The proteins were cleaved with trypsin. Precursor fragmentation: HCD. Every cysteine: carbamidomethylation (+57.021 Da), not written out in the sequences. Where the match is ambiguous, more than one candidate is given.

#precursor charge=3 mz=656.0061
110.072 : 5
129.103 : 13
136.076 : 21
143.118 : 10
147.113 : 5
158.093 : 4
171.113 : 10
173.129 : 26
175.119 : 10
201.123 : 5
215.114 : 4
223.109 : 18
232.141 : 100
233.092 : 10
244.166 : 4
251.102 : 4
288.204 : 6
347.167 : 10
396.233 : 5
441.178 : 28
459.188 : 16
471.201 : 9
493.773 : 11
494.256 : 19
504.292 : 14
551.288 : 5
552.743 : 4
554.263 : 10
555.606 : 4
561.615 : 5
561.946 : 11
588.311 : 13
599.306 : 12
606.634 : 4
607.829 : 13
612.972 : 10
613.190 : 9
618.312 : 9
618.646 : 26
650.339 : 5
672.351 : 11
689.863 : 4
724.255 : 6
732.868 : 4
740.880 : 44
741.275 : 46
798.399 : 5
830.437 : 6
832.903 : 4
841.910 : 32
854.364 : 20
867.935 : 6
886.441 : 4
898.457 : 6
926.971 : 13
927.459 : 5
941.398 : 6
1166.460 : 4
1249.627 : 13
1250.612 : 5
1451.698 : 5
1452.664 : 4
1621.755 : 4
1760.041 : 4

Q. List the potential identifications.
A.
1. LGLSDHEIDRLELQN(+0.98)GR - very high

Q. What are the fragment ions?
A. {"175.12": "y1", "232.14": "y2", "347.17": "y3", "588.31": "y5", "830.44": "y7", "493.77": "y8(2+)", "551.29": "y9(2+)", "607.83": "y10(2+)", "672.35": "y11(2+)", "740.88": "y12(2+)", "798.40": "y13(2+)", "841.91": "y14(2+)", "898.46": "y15(2+)", "599.31": "y15(3+)", "926.97": "y16(2+)", "618.31": "y16(3+)", "171.11": "b2", "867.94": "b15(2+)", "158.09": "y1-17", "215.11": "y2-17", "832.90": "y14-18(2+)", "143.12": "a2", "173.13": "int LS-28", "201.12": "int LS", "110.07": "Imm-H"}